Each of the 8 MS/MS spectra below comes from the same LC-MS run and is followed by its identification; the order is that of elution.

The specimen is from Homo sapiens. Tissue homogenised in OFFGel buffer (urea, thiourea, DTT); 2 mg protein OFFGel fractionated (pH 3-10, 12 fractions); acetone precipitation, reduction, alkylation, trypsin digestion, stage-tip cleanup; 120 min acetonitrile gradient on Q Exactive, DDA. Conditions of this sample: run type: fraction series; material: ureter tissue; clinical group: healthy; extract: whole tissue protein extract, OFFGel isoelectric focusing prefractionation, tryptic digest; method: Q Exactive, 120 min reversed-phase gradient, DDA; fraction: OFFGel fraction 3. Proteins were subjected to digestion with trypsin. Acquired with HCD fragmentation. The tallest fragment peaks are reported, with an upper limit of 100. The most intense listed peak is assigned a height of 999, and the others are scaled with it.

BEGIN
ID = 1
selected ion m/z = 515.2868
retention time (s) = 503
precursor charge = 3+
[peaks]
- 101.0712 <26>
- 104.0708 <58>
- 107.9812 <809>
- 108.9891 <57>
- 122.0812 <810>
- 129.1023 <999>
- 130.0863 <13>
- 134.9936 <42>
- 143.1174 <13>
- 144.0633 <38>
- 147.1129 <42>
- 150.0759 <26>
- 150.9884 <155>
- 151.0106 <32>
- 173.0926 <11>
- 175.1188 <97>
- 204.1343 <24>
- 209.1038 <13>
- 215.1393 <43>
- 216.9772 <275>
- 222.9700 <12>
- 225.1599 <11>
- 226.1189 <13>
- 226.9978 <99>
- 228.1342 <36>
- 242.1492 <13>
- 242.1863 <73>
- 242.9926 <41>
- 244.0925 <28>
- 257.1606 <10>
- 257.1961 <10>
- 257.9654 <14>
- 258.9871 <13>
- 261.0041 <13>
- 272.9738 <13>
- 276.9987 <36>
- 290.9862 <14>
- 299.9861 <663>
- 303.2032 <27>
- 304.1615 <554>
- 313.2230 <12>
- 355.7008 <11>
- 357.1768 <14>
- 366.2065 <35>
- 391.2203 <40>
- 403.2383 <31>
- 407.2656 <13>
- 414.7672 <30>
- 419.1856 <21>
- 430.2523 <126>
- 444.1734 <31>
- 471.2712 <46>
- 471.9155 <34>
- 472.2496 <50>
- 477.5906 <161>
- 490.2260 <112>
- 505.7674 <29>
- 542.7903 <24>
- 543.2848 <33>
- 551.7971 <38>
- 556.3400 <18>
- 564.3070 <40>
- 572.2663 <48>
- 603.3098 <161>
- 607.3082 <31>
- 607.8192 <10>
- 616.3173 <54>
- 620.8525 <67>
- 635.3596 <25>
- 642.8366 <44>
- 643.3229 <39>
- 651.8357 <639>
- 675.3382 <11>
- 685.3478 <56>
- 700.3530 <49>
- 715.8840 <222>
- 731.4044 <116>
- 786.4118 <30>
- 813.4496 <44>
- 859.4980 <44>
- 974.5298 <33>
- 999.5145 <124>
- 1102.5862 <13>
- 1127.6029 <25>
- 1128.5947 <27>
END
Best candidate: IKAEQDKKIADER, probability 99%
PTMs: none; Calculated mass: 1542.8366 Da; Mass error: +1.3 ppm; From protein: Caldesmon (CALD1, Q05682); Precursor neutral mass: 1542.839 Da
Explained peaks: {"101.07": "imm Q", "175.12": "y1", "225.16": "b2-NH3", "242.19": "b2", "304.16": "y2", "313.22": "b3", "366.21": "y6++", "419.19": "y3", "430.25": "y7++", "444.17": "int. AEQD", "471.27": "b8++", "477.59": "y12+++", "490.23": "y4", "542.79": "y9-H2O++", "543.28": "y9-NH3++", "551.80": "y9++", "603.31": "y5", "607.31": "y10-H2O++", "616.32": "y10++", "620.85": "b11++", "642.84": "y11-H2O++", "643.32": "y11-NH3++", "651.84": "y11++", "685.35": "b6", "715.88": "y12++", "731.40": "y6", "813.45": "b7", "859.50": "y7", "974.53": "y8", "1102.59": "y9"}

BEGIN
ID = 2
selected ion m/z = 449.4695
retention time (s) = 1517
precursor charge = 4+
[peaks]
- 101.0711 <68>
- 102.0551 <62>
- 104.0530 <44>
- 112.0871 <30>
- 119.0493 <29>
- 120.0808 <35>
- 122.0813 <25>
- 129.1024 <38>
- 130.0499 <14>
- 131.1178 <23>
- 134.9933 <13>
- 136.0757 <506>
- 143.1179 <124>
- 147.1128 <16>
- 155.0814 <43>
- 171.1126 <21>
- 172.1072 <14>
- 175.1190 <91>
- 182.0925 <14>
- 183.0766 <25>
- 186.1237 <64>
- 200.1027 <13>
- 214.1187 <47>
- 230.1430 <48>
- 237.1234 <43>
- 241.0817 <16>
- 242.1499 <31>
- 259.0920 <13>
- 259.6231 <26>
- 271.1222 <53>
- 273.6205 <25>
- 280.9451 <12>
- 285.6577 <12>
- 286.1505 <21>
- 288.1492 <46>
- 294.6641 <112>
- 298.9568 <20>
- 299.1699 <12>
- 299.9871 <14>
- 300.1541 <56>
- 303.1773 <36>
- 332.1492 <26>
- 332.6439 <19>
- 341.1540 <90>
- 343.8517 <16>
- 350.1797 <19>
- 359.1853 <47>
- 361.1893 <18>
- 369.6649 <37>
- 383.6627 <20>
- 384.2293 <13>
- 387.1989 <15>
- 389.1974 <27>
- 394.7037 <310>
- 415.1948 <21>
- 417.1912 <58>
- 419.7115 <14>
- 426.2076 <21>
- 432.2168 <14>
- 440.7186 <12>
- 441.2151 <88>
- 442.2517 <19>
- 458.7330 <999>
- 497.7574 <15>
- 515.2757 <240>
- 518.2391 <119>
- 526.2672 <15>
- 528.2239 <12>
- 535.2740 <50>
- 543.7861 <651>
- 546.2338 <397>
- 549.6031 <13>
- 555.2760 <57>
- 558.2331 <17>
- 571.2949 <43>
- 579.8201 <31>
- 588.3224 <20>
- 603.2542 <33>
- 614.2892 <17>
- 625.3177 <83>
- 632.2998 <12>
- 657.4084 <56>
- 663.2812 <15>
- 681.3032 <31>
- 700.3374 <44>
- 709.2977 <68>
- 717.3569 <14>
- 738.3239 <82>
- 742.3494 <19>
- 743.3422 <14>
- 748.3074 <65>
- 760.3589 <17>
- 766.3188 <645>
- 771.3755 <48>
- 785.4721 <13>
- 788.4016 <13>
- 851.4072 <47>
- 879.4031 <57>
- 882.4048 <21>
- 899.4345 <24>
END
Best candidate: MREEYGIQAEERQR, probability 99%
PTMs: none; Calculated mass: 1793.8479 Da; Mass error: +0.6 ppm; From protein: Synemin (SYNM, O15061); Precursor neutral mass: 1793.849 Da
Explained peaks: {"101.07": "imm Q", "102.06": "imm E", "104.05": "imm M", "112.09": "imm R-NH3", "136.08": "imm Y", "143.12": "int. GI-CO", "171.11": "int. GI", "172.11": "int. QA-CO", "175.12": "y1", "200.10": "int. QA", "230.14": "y3++", "241.08": "int. EE-H2O", "242.15": "int. IQ", "259.09": "int. EE", "271.12": "b2-NH3", "273.62": "b4++", "285.66": "y4-H2O++", "286.15": "y2-NH3", "288.15": "b2", "294.66": "y4++", "299.17": "int. GIQ", "303.18": "y2", "343.85": "y8+++", "350.18": "y5-H2O++", "359.19": "y5++", "383.66": "b6++", "389.20": "a3", "394.70": "y6++", "415.19": "int. REE", "417.19": "b3", "442.25": "y3-NH3", "458.73": "y7++", "515.28": "y8++", "518.24": "a4", "528.22": "b4-H2O", "535.27": "y9-NH3++", "543.79": "y9++", "546.23": "b4", "555.28": "y13+++", "571.29": "y4-NH3", "588.32": "y4", "625.32": "y10++", "681.30": "a5", "700.34": "y5-NH3", "709.30": "b5", "717.36": "y5", "738.32": "a6", "748.31": "b6-H2O", "766.32": "b6", "771.38": "y6-NH3", "788.40": "y6", "851.41": "a7", "879.40": "b7", "899.43": "y7-NH3"}

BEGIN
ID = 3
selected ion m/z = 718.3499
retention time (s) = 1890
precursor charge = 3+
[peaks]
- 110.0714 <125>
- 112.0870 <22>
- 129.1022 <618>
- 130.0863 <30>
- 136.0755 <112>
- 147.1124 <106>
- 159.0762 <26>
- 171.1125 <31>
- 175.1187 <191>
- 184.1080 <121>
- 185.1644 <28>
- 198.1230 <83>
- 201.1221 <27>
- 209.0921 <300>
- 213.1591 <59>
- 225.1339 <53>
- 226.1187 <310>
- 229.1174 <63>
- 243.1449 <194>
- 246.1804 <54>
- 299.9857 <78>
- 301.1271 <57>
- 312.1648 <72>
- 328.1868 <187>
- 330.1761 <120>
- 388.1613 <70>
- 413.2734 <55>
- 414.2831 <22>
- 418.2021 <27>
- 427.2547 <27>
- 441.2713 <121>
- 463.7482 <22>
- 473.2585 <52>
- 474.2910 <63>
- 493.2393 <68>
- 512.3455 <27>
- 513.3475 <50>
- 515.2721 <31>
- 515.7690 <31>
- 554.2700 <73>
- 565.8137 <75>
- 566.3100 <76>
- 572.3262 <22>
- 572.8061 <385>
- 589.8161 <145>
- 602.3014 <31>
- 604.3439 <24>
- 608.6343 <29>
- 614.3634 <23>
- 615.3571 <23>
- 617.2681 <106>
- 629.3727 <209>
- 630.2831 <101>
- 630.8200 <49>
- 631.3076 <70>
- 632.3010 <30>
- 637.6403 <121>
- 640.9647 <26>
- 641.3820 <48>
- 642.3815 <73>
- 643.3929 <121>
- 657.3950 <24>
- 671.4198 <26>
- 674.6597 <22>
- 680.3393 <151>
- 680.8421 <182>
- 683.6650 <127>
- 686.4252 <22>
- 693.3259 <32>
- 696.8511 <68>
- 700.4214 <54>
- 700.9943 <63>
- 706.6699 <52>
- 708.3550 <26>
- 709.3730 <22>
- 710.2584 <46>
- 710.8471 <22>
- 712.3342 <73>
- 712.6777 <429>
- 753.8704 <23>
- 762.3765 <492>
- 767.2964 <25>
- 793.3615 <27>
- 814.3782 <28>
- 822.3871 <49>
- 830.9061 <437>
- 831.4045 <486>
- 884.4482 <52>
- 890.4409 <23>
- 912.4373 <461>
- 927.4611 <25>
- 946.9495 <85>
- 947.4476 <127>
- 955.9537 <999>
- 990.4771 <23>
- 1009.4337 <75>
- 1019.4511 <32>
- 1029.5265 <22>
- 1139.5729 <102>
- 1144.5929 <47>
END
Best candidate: NKSYHYTDSLLQRENER, probability 99%
PTMs: none; Calculated mass: 2152.0297 Da; Mass error: -0.9 ppm; From protein: Synemin (SYNM, O15061); Precursor neutral mass: 2152.028 Da
Explained peaks: {"110.07": "imm H", "112.09": "imm R-NH3", "136.08": "imm Y", "175.12": "y1", "201.12": "int. SL", "225.13": "b2-H2O", "226.12": "b2-NH3", "243.14": "b2", "301.13": "int. YH", "312.16": "b3-H2O", "330.18": "b3", "388.16": "int. SYH", "418.20": "y3", "463.75": "y7-H2O++", "493.24": "b4", "572.81": "y9++", "637.64": "y15+++", "680.34": "y16+++", "680.84": "y11++", "712.68": "precursor-NH3+++", "762.38": "y12++", "793.36": "b6", "814.38": "y6-NH3", "822.39": "y13-NH3++", "830.91": "y13++", "831.40": "y6", "912.44": "y14++", "927.46": "y7-NH3", "946.95": "y15-H2O++", "947.45": "y15-NH3++", "955.95": "y15++", "1009.43": "b8", "1144.59": "y9"}

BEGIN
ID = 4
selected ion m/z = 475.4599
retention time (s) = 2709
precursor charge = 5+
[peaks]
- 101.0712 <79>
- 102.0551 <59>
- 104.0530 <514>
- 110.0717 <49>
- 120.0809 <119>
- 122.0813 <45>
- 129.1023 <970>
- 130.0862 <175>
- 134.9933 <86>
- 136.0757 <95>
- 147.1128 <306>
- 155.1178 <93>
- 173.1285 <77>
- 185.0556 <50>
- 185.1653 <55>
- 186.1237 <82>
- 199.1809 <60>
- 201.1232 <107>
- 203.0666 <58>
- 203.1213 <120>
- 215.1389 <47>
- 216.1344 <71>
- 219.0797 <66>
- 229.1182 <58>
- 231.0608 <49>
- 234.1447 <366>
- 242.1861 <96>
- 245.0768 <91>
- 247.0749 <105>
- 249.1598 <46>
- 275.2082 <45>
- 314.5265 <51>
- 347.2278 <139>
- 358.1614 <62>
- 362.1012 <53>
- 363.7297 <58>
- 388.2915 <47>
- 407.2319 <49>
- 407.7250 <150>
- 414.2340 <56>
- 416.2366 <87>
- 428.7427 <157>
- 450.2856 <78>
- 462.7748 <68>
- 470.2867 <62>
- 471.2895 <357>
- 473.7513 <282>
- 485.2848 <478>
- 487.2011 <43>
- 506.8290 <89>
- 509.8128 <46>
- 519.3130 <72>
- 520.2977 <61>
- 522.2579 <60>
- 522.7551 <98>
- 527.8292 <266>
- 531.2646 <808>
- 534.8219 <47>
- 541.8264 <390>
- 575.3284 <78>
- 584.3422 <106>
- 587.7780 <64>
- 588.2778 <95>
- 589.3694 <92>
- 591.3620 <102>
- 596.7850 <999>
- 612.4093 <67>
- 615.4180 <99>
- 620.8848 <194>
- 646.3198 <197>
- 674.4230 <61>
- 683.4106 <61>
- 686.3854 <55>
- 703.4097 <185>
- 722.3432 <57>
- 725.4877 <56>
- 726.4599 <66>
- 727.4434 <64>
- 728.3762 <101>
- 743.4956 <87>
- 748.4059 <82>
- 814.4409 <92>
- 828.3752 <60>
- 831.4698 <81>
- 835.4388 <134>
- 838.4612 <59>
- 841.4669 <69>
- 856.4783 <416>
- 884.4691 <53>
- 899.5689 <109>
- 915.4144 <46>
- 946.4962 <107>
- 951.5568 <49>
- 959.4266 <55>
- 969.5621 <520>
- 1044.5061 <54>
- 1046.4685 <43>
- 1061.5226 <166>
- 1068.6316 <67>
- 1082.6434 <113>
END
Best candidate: IKKLEDEILVMDDQNNKLSK, probability 99%
PTMs: none; Calculated mass: 2372.2621 Da; Mass error: +0.4 ppm; From protein: Myosin-11 (MYH11, P35749); Precursor neutral mass: 2372.263 Da
Explained peaks: {"101.07": "imm Q", "102.06": "imm E", "104.05": "imm M", "129.10": "y1-H2O", "130.09": "y1-NH3", "147.11": "y1", "173.13": "int. LS-CO", "201.12": "int. LS", "203.07": "int. DD-CO", "216.13": "y2-H2O", "219.08": "int. MD-CO", "231.06": "int. DD", "234.14": "y2", "242.19": "b2", "245.08": "int. ED", "247.07": "int. MD", "347.23": "y3", "358.16": "int. LED", "362.10": "int. MDD", "407.23": "y7-H2O++", "407.73": "y7-NH3++", "416.24": "y7++", "428.74": "b7++", "473.75": "y8++", "485.28": "b8++", "487.20": "int. LEDE", "522.26": "y9-H2O++", "522.76": "y9-NH3++", "531.26": "y9++", "541.83": "b9++", "587.78": "y10-H2O++", "588.28": "y10-NH3++", "589.37": "y5", "591.36": "b10++", "596.79": "y10++", "612.41": "b5", "646.32": "y11++", "686.39": "y6-NH3", "703.41": "y6", "814.44": "y7-NH3", "831.47": "y7", "838.46": "b7-H2O", "856.48": "b7", "946.50": "y8", "951.56": "b8-H2O", "969.56": "b8", "1061.52": "y9", "1082.64": "b9"}
Probable co-eluting peptide: GKDLIGVQNLLKK (3+), giving b2 186.12, y2 275.21, y3 388.29, b4 414.23, b6 584.34, y5 615.42, b7 683.41, y8 899.57

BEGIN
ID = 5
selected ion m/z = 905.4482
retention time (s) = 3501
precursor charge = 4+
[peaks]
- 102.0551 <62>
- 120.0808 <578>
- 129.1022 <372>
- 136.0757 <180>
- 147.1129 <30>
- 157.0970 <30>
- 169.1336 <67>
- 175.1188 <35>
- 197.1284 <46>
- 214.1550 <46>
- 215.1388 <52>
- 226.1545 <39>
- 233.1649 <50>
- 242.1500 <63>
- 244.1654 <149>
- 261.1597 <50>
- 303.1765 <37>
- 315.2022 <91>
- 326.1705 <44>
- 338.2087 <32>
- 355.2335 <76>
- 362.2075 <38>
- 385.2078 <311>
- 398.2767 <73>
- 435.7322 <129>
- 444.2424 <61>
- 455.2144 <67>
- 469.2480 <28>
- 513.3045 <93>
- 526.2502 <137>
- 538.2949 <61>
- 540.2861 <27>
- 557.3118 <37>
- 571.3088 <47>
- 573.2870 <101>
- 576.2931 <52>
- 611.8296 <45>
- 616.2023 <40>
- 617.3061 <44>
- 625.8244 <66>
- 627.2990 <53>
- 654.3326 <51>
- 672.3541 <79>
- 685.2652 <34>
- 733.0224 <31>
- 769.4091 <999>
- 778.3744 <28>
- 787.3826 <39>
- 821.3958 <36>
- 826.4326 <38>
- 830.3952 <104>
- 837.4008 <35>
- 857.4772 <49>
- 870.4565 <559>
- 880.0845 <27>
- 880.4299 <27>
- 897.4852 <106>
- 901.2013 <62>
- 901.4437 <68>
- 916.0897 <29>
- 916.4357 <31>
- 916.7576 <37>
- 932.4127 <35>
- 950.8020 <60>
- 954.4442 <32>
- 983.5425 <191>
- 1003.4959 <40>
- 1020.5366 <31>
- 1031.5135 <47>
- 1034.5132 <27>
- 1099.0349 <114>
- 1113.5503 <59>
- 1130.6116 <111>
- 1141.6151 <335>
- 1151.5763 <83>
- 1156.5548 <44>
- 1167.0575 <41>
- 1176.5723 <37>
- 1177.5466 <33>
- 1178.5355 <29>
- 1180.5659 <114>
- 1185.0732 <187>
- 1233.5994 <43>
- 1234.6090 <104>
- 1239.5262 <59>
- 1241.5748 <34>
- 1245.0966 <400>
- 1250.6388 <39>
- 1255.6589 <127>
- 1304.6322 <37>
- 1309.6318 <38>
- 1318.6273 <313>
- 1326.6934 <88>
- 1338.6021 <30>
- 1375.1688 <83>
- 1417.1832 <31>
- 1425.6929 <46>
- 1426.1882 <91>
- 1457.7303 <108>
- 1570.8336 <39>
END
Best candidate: GVKIDKTDYMVGSYGPRAEEYEFLTPVEEAPK, probability 99%
PTMs: none; Calculated mass: 3617.7600 Da; Mass error: +1.0 ppm; From protein: Rho GDP-dissociation inhibitor 1 (ARHGDIA, P52565); Precursor neutral mass: 3617.764 Da
Explained peaks: {"102.06": "imm E", "120.08": "imm F", "129.10": "a2", "136.08": "imm Y", "147.11": "y1", "157.10": "b2", "169.13": "int. PV-CO", "197.13": "int. PV", "215.14": "int. LT", "226.15": "y2-H2O", "233.16": "int. FL-CO", "244.17": "y2", "261.16": "int. FL", "315.20": "y3", "326.17": "int. PVE", "362.21": "int. FLT", "385.21": "y7++", "398.28": "b4", "435.73": "y8++", "444.24": "y4", "455.21": "int. PVEE", "513.30": "b5", "526.25": "int. PVEEA", "573.29": "y5", "576.29": "b10++", "617.31": "b11-NH3++", "625.82": "b11++", "654.33": "b12++", "672.35": "y6", "733.02": "b20+++", "769.41": "y7", "787.38": "b21+++", "830.40": "b22+++", "857.48": "b8", "870.46": "y8", "901.20": "precursor-NH3++++", "950.80": "b25+++", "983.54": "y9", "1003.50": "b9-NH3", "1020.54": "b9", "1031.51": "y18++", "1034.51": "b19++", "1099.03": "b20++", "1130.61": "y10", "1151.58": "b10", "1156.55": "y20++", "1176.57": "y21-NH3++", "1180.57": "b21++", "1185.07": "y21++", "1234.61": "y22++", "1245.10": "b22++", "1250.64": "b11", "1309.63": "b23-H2O++", "1318.63": "b23++", "1375.17": "b24++", "1417.18": "b25-NH3++", "1425.69": "b25++", "1426.19": "b25++ 13C"}

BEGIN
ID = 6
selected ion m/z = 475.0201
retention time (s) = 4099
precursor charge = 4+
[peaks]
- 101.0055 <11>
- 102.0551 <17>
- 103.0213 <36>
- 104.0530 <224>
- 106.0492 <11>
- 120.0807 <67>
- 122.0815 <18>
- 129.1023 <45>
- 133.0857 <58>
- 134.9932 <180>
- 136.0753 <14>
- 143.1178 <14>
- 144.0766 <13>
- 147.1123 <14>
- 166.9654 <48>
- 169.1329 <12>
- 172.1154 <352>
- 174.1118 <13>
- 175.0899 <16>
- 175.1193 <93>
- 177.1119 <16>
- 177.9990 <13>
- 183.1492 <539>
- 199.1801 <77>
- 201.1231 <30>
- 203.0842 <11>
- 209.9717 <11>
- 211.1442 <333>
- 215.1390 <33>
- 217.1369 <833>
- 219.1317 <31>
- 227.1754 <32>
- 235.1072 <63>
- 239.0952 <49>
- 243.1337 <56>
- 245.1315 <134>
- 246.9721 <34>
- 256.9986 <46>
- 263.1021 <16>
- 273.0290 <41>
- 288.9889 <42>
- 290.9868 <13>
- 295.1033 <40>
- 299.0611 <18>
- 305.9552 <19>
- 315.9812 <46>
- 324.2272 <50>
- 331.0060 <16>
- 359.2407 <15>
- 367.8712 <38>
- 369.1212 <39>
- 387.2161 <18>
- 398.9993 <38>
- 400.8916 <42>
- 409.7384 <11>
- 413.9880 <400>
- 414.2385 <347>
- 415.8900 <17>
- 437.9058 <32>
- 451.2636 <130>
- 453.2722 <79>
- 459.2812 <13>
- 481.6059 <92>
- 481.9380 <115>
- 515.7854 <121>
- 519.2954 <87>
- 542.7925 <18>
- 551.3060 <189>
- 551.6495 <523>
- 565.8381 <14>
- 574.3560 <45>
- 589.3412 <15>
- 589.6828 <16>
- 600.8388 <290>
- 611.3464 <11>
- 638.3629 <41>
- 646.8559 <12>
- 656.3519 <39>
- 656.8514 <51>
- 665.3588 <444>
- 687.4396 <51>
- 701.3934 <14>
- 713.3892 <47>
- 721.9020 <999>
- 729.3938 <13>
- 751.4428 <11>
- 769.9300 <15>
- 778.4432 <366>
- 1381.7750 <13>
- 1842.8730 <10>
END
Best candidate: MLPLLEVAEKEREALR, probability 99%
PTMs: none; Calculated mass: 1896.0503 Da; Mass error: +0.5 ppm; From protein: Olfactomedin-like protein 3 (OLFML3, Q9NRN5); Precursor neutral mass: 1896.051 Da
Explained peaks: {"102.06": "imm E", "104.05": "imm M", "175.12": "y1", "183.15": "int. LP-CO", "199.18": "int. LL-CO", "211.14": "int. LP", "215.14": "int. LE-CO", "217.14": "a2", "227.18": "int. LL", "243.13": "int. LE", "245.13": "b2", "324.23": "int. LPL", "359.24": "y3", "367.87": "y9+++", "387.22": "y6++", "400.89": "y10+++", "413.99": "y14++++", "414.24": "y14++++ 13C", "451.26": "y7++", "453.27": "int. PLLE", "481.61": "y12+++", "481.94": "y12+++ 13C", "515.79": "y8++", "519.30": "y13+++", "542.79": "y9-NH3++", "551.31": "y9++", "551.65": "y14+++", "589.34": "y15+++", "600.84": "y10++", "656.35": "y11-H2O++", "656.85": "y11-NH3++", "665.36": "y11++", "713.39": "y12-NH3++", "721.90": "y12++", "778.44": "y13++"}

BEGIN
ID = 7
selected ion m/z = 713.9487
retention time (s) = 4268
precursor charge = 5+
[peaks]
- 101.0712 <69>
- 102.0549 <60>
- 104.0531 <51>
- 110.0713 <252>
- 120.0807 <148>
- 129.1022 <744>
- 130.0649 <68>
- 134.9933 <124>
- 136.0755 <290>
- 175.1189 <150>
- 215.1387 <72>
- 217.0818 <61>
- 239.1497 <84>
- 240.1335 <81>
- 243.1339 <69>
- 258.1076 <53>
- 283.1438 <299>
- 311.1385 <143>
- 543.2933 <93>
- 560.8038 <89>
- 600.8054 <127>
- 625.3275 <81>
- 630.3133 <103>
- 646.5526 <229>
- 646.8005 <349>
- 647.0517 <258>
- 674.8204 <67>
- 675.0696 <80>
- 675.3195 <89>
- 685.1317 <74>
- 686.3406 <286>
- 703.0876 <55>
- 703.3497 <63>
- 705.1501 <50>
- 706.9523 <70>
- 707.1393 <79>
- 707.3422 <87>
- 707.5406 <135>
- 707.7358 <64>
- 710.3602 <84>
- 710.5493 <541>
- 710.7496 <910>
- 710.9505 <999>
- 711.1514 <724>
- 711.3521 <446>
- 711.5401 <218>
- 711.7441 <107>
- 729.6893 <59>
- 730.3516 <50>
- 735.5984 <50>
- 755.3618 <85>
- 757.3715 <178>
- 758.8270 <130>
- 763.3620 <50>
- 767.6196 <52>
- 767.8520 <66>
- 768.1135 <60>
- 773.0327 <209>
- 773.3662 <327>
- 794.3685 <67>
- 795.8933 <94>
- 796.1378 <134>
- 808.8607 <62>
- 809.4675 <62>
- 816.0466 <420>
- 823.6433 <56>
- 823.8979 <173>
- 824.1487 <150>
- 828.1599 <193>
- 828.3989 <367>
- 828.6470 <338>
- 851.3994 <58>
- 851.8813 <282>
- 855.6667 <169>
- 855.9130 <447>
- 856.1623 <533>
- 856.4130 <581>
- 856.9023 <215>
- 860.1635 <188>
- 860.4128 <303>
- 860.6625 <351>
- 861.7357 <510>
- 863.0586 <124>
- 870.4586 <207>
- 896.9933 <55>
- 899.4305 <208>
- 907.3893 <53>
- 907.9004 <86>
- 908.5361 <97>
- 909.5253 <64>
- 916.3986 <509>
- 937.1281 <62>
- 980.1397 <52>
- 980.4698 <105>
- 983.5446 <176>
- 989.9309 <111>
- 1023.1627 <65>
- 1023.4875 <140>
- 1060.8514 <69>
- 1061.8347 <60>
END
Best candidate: KQELEEILHEMEARLEEEEDRGQQLQAER, probability 99%
PTMs: none; Calculated mass: 3564.7115 Da; Mass error: -1.2 ppm; From protein: Myosin-11 (MYH11, P35749); Precursor neutral mass: 3564.707 Da
Explained peaks: {"101.07": "imm Q", "102.05": "imm E", "104.05": "imm M", "110.07": "imm H", "120.08": "b2-H2O++", "175.12": "y1", "239.15": "b2-H2O", "240.13": "b2-NH3", "543.29": "y9++", "560.80": "b9++", "600.81": "y10++", "625.33": "b10++", "686.34": "y17+++", "703.35": "b17+++", "710.55": "precursor-NH3^5", "710.75": "precursor-NH3^5 13C", "710.95": "precursor-NH3^5 13C2", "711.15": "precursor-NH3^5 13C3", "755.36": "b12++", "757.37": "b6", "773.03": "y19+++", "773.37": "y19+++ 13C", "794.37": "y13++", "816.05": "y20+++", "860.41": "b14-NH3++", "861.74": "y21+++", "870.46": "b7", "899.43": "y22+++", "937.13": "y23+++", "980.14": "y24+++", "980.47": "y24+++ 13C", "983.54": "b8", "1023.16": "y25+++", "1060.85": "y26+++"}

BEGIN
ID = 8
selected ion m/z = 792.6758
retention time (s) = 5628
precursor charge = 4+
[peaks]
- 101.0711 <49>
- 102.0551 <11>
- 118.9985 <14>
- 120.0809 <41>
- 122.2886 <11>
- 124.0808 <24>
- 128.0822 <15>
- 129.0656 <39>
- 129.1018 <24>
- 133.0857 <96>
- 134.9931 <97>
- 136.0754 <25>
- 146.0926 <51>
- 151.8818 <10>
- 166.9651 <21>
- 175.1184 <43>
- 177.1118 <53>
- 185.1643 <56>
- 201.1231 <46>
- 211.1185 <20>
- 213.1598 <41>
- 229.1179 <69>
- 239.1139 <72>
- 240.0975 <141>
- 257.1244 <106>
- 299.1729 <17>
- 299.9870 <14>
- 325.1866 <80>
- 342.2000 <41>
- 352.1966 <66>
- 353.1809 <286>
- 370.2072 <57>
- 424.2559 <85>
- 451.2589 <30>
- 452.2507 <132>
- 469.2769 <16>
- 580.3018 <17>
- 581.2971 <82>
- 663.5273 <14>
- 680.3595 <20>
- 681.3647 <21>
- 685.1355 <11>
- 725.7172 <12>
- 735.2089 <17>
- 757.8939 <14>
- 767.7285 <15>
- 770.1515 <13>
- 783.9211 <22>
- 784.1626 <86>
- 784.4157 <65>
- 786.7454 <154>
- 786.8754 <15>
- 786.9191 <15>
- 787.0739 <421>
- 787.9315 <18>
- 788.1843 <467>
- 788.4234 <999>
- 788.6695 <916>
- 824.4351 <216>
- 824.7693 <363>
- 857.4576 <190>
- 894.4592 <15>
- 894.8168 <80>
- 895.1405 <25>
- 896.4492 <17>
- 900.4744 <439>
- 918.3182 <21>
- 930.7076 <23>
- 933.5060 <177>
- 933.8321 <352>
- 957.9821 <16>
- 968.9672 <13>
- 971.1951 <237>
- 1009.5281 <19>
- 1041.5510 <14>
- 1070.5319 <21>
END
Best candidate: QQLVEVIGQLEETLPERMREELSALTR, probability 90%
PTMs: none; Calculated mass: 3166.6656 Da; Mass error: +2.7 ppm; From protein: Synemin (SYNM, O15061); Precursor neutral mass: 3166.674 Da
Explained peaks: {"101.07": "a1", "102.06": "imm E", "175.12": "y1", "185.16": "int. LV-CO", "201.12": "int. LS", "213.16": "int. LV", "229.12": "int. VE", "239.11": "b2-H2O", "240.10": "b2-NH3", "257.12": "b2", "299.17": "int. IGQ", "342.20": "int. LVE", "352.20": "b3-H2O", "353.18": "b3-NH3", "370.21": "b3", "451.26": "b4-H2O", "452.25": "b4-NH3", "469.28": "b4", "580.30": "b5-H2O", "581.30": "b5-NH3", "680.36": "b6-NH3", "681.36": "y11++", "767.73": "y19+++", "786.75": "y20+++", "787.07": "y20+++ 13C", "788.18": "precursor-H2O++++", "788.42": "precursor-NH3++++", "788.67": "precursor-NH3++++ 13C", "824.44": "y21+++", "824.77": "y21+++ 13C", "857.46": "y22+++", "900.47": "y23+++", "933.51": "y24+++", "933.83": "y24+++ 13C", "971.20": "y25+++"}